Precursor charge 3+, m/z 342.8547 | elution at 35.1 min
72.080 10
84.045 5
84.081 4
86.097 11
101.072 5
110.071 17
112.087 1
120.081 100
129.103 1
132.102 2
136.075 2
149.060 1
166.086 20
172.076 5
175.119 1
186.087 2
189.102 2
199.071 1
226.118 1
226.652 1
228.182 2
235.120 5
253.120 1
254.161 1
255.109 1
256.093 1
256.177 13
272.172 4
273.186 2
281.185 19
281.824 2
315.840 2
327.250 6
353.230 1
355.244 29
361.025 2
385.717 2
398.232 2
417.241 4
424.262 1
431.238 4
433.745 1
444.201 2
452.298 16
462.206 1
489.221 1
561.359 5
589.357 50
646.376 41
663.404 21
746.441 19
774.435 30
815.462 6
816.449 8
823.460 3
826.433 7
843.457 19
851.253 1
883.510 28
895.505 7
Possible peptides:
1) RVVPHGQSF, 99%
Precursor mass error: +1.6 ppm
Matched intensity: 71%
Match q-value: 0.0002
Protein match: Calpain-1 catalytic subunit (CAPN1, P07384)
Location: 133-141
Precursor neutral mass: 1025.542 Da
Order not shown by the fragments: R1-V2
Annotated peaks:
mz,ion
72.08,immonium V
84.05,immonium Q-NH3
101.07,immonium Q
110.07,immonium H
112.09,immonium R-NH3
120.08,b2-NH3 2+
166.09,y1
186.09,internal GQ
226.65,b4 2+
228.18,a2
235.12,internal PH
253.12,y2
256.18,b2
327.25,a3
355.24,b3
431.24,b8 2+
452.30,b4
561.36,a5
589.36,b5
646.38,b6
746.44,a7
774.44,b7
843.46,b8-H2O

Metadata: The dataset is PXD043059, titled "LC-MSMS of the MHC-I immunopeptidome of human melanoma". Source organism: Homo sapiens. Sample conditions: extract: MHC class I immunoprecipitated peptides. No digest: the peptides were measured without adding a protease. Measured on orbitrap.